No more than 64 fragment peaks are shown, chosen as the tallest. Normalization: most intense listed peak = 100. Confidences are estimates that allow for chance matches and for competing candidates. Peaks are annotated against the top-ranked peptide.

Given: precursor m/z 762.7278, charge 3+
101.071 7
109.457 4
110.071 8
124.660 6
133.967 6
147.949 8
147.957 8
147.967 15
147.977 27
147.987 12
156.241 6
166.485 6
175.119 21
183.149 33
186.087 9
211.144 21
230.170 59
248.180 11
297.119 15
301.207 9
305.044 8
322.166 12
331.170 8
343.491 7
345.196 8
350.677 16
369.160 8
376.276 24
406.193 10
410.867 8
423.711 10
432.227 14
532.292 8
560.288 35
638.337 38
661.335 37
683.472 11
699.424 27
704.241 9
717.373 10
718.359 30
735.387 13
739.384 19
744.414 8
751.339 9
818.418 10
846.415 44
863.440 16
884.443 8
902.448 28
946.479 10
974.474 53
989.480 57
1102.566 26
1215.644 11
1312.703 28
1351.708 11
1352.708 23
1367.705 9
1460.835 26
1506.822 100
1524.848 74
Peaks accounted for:
ion	m/z
y1	175.119
y6	638.337
y7	739.384
y8	902.448
y9	989.480
y10	1102.566
y11	1215.644
y12	1312.703
b1	345.196
b2	432.227
b3	560.288
b4	661.335
b5	718.359
b6	846.415
b7	974.474
y8-H2O	884.443
b11-NH3	1367.705
a3	532.292
a6	818.418
a7	946.479
imm. Q	101.071
imm. H	110.071
tag ion	230.170
Best candidate: [+229.1629]-DSQTGQQPLLSYTPAGTHR
How sure: near certain, 99%
PTMs: a TMT 6/10/11-plex tag on the N-terminus
Calculated monoisotopic mass: 2285.1603 Da
Explained intensity: 47%
Bond coverage: 14 of 18
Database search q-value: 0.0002
Measured neutral mass: 2285.162 Da
Stretches of unproven order: P14-H18

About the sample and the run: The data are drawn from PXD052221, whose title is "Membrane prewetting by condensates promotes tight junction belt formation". The sample was prepared from Canis lupus familiaris. The digest was prepared with trypsin. Acquisition instrument: Orbitrap Fusion Lumos.